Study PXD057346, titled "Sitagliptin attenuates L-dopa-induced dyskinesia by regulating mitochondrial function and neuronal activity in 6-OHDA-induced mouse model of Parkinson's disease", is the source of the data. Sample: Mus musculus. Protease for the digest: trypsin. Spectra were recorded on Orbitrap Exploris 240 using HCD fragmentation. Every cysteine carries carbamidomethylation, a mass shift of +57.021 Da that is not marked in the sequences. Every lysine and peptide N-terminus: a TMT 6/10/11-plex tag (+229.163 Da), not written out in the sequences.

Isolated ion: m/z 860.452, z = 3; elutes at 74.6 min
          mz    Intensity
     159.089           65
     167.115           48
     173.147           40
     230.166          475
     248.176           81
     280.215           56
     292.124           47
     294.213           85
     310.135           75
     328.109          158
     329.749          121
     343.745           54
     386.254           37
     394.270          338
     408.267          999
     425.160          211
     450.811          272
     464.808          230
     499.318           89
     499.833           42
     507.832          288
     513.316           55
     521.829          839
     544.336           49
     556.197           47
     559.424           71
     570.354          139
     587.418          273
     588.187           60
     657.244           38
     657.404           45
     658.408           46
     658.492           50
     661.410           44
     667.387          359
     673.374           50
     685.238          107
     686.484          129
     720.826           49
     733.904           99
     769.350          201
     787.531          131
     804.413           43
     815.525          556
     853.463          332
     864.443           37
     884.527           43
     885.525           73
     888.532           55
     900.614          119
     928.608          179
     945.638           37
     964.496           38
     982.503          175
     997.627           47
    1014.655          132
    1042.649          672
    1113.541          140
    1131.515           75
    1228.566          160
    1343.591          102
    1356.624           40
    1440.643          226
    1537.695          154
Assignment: KVEINPPDDMEWKQY
Probability: 99%
Not ruled out: none found
Chemical formula: C109[13C]12H186N23[15N]3O33S
Calculated mass: 2578.3710 Da
Intensity explained: 80%
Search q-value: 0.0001
Protein: Protein SGT1 homolog (Sugt1, Q9CX34)
Protein's organism: Mus musculus
Residues whose order the peaks leave open: Q14-Y15
Peak identities: b3++ (408.267), b5++ (521.829), b5 (1042.649), b3 (815.525), intact tag (230.166), y3 (667.387), y4 (853.463), b1 (587.418), b4++ (464.808), y9 (1440.643), int PPDD (425.160), y10++ (769.350), b4 (928.608), y5 (982.503), y7 (1228.566), int PDD (328.109), y10 (1537.695), y6 (1113.541), b6++ (570.354), a5 (1014.655), a3 (787.531), b2 (686.484), a4 (900.614), int PPDDME (685.238), y8 (1343.591), b9++ (733.904), b1++ (294.213), y2 (310.135), a1 (559.424), imm(W) (159.089), int PDDME (588.187), b5-NH3++ (513.316), b2++ (343.745), int EWK (673.374), a2 (658.492), int WK (544.336), y9++ (720.826), y2-H2O (292.124), int PPDDM (556.197), int MEWK (804.413), y5-H2O (964.496)